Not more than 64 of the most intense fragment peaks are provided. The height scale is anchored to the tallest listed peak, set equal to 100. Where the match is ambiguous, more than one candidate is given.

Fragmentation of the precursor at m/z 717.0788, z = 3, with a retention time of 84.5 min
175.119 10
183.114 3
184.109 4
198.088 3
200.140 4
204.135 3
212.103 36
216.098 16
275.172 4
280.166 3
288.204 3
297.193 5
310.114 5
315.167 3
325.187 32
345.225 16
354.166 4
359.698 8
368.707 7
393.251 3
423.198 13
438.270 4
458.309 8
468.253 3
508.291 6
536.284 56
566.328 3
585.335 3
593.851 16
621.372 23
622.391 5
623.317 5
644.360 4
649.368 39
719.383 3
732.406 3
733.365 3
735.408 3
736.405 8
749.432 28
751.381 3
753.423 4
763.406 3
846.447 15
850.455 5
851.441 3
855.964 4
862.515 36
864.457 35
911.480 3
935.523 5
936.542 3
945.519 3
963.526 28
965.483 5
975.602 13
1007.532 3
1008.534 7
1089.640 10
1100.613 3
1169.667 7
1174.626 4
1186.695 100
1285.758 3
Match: HGDLLISQVPNILQYLGIR - almost certain, 99%
Mods: none | Formula: C98H161N27O27 | Mass error: +4.2 ppm | Intensity explained: 83% | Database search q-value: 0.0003 | Source protein: Glutathione S-transferase (BJF96_g5692, A0A2J8C1I6) | Species: Verticillium dahliae | Measured neutral mass: 2148.215 Da | Order taken from the database: H1-D3
Explained peaks: 175.119: y1 | 198.088: int(SQ-H2O) | 212.103: b4²⁺ | 216.098: int(SQ) | 288.204: y2 | 310.114: b3 | 315.167: int(SQV) | 325.187: b6²⁺ | 345.225: y3 | 359.698: b7-H2O²⁺ | 368.707: b7²⁺ | 423.198: b4 | 438.270: int(PNIL) | 458.309: y4 | 508.291: a5 | 536.284: b5 | 566.328: int(PNILQ) | 585.335: y10-NH3²⁺ | 593.851: y10²⁺ | 621.372: y5 | 644.360: b12²⁺ | 649.368: b6 | 732.406: y6-NH3 | 736.405: b7 | 749.432: y6 | 862.515: y7 | 864.457: b8 | 945.519: b9-H2O | 963.526: b9 | 975.602: y8 | 1089.640: y9 | 1169.667: y10-NH3 | 1174.626: b11 | 1186.695: y10 | 1285.758: y11

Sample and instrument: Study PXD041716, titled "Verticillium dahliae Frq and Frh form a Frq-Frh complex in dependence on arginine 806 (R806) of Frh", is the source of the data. The biological material was derived from Verticillium dahliae JR2. The sample: strain: JR2; material: mycelium; medium: simulated xylem medium (liquid); time: 2 days. The peptides result from digestion with trypsin. Instrument: Q Exactive HF; fragmentation: HCD.